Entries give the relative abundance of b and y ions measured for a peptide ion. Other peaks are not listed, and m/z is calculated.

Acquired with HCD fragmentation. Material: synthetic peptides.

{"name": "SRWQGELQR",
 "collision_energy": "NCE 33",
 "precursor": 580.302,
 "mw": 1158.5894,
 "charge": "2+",
 "Mz": [175.119, 244.140, 303.178, 372.675, 416.262, 429.217, 430.220, 458.735, 493.246, 536.786, 545.304, 558.278, 602.326, 615.300, 730.384, 744.342, 857.426, 916.464, 985.485],
 "abundance": [100, 33, 8, 4, 46, 4, 13, 7, 2, 8, 8, 24, 79, 13, 48, 91, 45, 88, 47],
 "annotation": ["y1", "b2", "y2", "b6(2+)", "y3", "b7(2+)", "b3", "y7(2+)", "b8(2+)", "y8(2+)", "y4", "b4", "y5", "b5", "y6", "b6", "b7", "y7", "b8"]}

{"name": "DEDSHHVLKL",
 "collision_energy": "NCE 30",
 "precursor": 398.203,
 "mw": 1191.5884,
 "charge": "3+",
 "Mz": [132.102, 245.077, 260.197, 305.208, 361.130, 373.281, 373.737, 417.253, 472.349, 474.767, 539.288, 609.408, 721.254],
 "abundance": [65, 47, 93, 15, 5, 24, 28, 44, 16, 100, 17, 25, 8],
 "annotation": ["y1", "b2", "y2", "y5(2+)", "b6(2+)", "y3", "y6(2+)", "y7(2+)", "y4", "y8(2+)", "y9(2+)", "y5", "b6"]}

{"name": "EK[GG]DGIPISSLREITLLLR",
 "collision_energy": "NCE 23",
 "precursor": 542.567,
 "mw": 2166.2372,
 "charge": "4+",
 "Mz": [329.164, 372.188, 377.690, 401.287, 434.232, 504.315, 514.371, 563.869, 607.385, 615.419, 650.901, 657.320, 707.443, 720.378, 754.373, 755.969, 827.444],
 "abundance": [1, 1, 14, 2, 2, 100, 1, 2, 7, 2, 58, 28, 12, 1, 2, 36, 1],
 "annotation": ["b5(2+)", "b2", "b6(2+)", "y3", "b7(2+)", "y13(3+)", "y4", "y9(2+)", "y10(2+)", "y5", "y11(2+)", "b5", "y12(2+)", "b12(2+)", "b6", "y13(2+)", "b14(2+)"]}

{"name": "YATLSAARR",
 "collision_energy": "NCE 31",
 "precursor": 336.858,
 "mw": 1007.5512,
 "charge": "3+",
 "Mz": [175.119, 235.108, 237.151, 280.667, 331.220, 337.209, 387.733, 402.257, 423.251, 473.294, 560.326, 673.410],
 "abundance": [70, 9, 3, 30, 2, 65, 83, 7, 100, 8, 52, 6],
 "annotation": ["y1", "b2", "y4(2+)", "y5(2+)", "y2", "y6(2+)", "y7(2+)", "y3", "y8(2+)", "y4", "y5", "y6"]}

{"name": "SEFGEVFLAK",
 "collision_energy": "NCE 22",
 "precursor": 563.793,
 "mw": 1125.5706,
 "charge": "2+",
 "Mz": [147.113, 217.082, 218.150, 331.234, 364.150, 421.172, 455.755, 478.302, 520.277, 550.214, 577.371, 649.283, 706.413, 763.435, 796.351, 909.435, 910.503, 980.472],
 "abundance": [4, 98, 6, 4, 14, 2, 45, 8, 2, 3, 10, 2, 6, 44, 1, 2, 100, 1],
 "annotation": ["y1", "b2", "y2", "y3", "b3", "b4", "y8(2+)", "y4", "y9(2+)", "b5", "y5", "b6", "y6", "y7", "b7", "b8", "y8", "b9"]}

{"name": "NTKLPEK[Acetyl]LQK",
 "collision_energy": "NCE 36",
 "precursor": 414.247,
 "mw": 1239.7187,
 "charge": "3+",
 "Mz": [147.113, 216.098, 275.171, 279.684, 344.193, 388.255, 392.732, 457.277, 558.361, 687.404, 784.456, 897.540],
 "abundance": [55, 9, 48, 4, 8, 67, 40, 32, 74, 32, 100, 22],
 "annotation": ["y1", "b2", "y2", "y4(2+)", "b3", "y3", "y6(2+)", "b4", "y4", "y5", "y6", "y7"]}

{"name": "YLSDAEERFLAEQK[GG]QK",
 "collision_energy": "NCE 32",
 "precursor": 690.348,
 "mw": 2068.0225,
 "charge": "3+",
 "Mz": [147.113, 275.171, 277.155, 364.187, 517.309, 645.368, 695.875, 760.397, 774.410, 795.915, 845.448, 853.429, 896.945, 897.936, 953.487, 1105.600],
 "abundance": [6, 5, 12, 3, 3, 5, 6, 6, 3, 14, 7, 13, 100, 10, 16, 4],
 "annotation": ["y1", "y2", "b2", "b3", "y3", "y4", "y10(2+)", "y11(2+)", "y5", "y12(2+)", "y6", "y13(2+)", "y14(2+)", "b14(2+)", "y15(2+)", "y8"]}

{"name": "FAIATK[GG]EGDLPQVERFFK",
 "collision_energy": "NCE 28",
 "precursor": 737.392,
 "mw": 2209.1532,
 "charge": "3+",
 "Mz": [147.113, 219.113, 294.181, 332.197, 403.234, 413.235, 441.250, 504.282, 525.790, 582.332, 597.351, 629.327, 668.356, 693.357, 726.393, 732.878, 746.420, 825.462, 853.947, 875.462, 885.463, 904.471, 932.484, 939.989, 953.520, 996.531, 1032.050, 1032.531, 1047.510, 1050.573, 1160.595, 1163.657, 1335.706, 1464.748],
 "abundance": [5, 44, 2, 20, 5, 1, 1, 2, 27, 18, 5, 1, 11, 2, 7, 19, 3, 9, 24, 3, 1, 60, 2, 100, 4, 44, 9, 12, 4, 22, 4, 9, 5, 4],
 "annotation": ["y1", "b2", "y2", "b3", "b4", "y6(2+)", "y3", "b5", "y8(2+)", "y9(2+)", "y4", "b11(2+)", "y11(2+)", "b12(2+)", "y5", "y12(2+)", "b6", "y6", "y13(2+)", "b7", "b15(2+)", "y14(2+)", "b8", "y15(2+)", "y7", "y16(2+)", "y17(2+)", "b17(2+)", "b9", "y8", "b10", "y9", "y11", "y12"]}